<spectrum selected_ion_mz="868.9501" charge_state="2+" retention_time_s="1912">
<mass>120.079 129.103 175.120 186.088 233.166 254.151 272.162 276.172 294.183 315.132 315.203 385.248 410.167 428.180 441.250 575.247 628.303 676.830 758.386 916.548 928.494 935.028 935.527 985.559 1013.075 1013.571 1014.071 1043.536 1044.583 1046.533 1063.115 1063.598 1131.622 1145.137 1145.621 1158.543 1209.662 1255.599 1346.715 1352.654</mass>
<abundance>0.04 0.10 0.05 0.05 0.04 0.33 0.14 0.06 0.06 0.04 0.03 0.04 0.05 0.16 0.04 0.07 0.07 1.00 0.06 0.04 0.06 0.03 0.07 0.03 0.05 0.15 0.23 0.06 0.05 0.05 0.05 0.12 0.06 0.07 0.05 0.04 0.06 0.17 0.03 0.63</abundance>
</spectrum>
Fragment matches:
  175.120 y1
  254.151 b3-H2O
  272.162 b3
  385.248 b4
  628.303 y11 2+
  676.830 y12 2+
  758.386 y6
  928.494 y8
  1158.543 y10
  1255.599 y11
  1352.654 y12
Best candidate: ASILPPDDAVSAYYVR [99%]
Elemental formula: C79H121N19O25
Share of listed intensity explained: 57%
Cleavages seen: 7 of 15
Protein: Homoserine dehydrogenase (hom, Q72DN9)
Residues: 335-350
Taxon: Nitratidesulfovibrio vulgaris
Neutral mass: 1735.886 Da
Stretches of unproven order: A1-I3, A9-V10, S11-V15

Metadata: Species in the dataset: Nitratidesulfovibrio vulgaris str. Hildenborough and Methanococcus maripaludis S2. The sample: material: whole cells; medium: CCMA medium, anaerobic, 37 °C; time: stationary phase. Cleavage enzyme: trypsin. Which instrument and fragmentation? Orbitrap Exploris 480 and HCD.